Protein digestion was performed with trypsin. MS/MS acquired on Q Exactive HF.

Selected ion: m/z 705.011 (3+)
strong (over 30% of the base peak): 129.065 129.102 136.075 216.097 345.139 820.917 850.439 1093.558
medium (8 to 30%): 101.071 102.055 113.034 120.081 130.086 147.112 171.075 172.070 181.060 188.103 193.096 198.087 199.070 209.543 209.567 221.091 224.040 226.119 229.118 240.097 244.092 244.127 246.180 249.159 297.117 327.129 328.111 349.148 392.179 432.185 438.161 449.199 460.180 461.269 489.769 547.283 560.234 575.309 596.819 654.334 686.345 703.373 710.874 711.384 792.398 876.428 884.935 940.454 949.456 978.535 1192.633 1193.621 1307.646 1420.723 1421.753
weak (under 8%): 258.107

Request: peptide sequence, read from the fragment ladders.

Precursor m/z 705.011 at 3+ works out to 2112.011 Da neutral mass.

Stepping through the y ions from the C-terminus, beginning from water plus a proton (19.018):
y1 147.112: +128.094 = K
y2 246.180: +99.068 = V
y4 461.269: +215.089 = possibly N + T, or Q + S (order not shown)
y5 575.309: +114.040 = N
y6 703.373: +128.064 = Q
y7 850.439: +147.066 = F
y8 978.535: +128.096 = K
y9 1093.558: +115.023 = D
y10 1192.633: +99.075 = V
y11 1307.646: +115.013 = D
y12 1420.723: +113.077 = L/I
Delta mass, final y ion to intact peptide (MH+): 692.30 = an unread stretch

The b-ion series, read from the N-terminus, with a start of 1.007 (one proton):
b2 216.097: +215.090 = possibly N + T, or Q + S (order not shown)
b3 345.139: +129.042 = E

b 345.139 plus y 1420.723 differs from the neutral mass plus two protons by 348.16 = an unread stretch

Sequence with mass gaps: (215.090 Da)E(348.16 Da)LDVDKFQN(215.089 Da)VK. Read L as L or I.

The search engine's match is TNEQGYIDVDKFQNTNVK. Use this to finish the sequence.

TN accounts for the 215.090 gap (calc. 215.091).
QGY accounts for the 348.16 gap (calc. 348.143).
TN accounts for the 215.089 gap (calc. 215.091).
The whole peptide comes to 2112.012 Da, against 2112.011 measured.

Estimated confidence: almost certain, 99%
Fragment assignments:
147.11  y1
246.18  y2
461.27  y4
575.31  y5
703.37  y6
850.44  y7
978.54  y8
489.77  y8(2+)
1093.56  y9
547.28  y9(2+)
1192.63  y10
596.82  y10(2+)
1307.65  y11
654.33  y11(2+)
1420.72  y12
710.87  y12(2+)
792.40  y13(2+)
820.92  y14(2+)
884.94  y15(2+)
949.46  y16(2+)
216.10  b2
345.14  b3
129.10  y1-H2O
130.09  y1-NH3
686.35  y6-NH3
876.43  y15-NH3(2+)
940.45  y16-H2O(2+)
198.09  b2-H2O
199.07  b2-NH3
327.13  b3-H2O
328.11  b3-NH3
188.10  a2
193.10  internal GY-CO
221.09  internal GY
229.12  internal ID
240.10  internal EQ-H2O
244.09  internal NE
244.13  internal DK
258.11  internal EQ
349.15  internal QGY
392.18  internal YID
449.20  internal GYID
101.07  imm. Q
102.06  imm. E
120.08  imm. F
136.08  imm. Y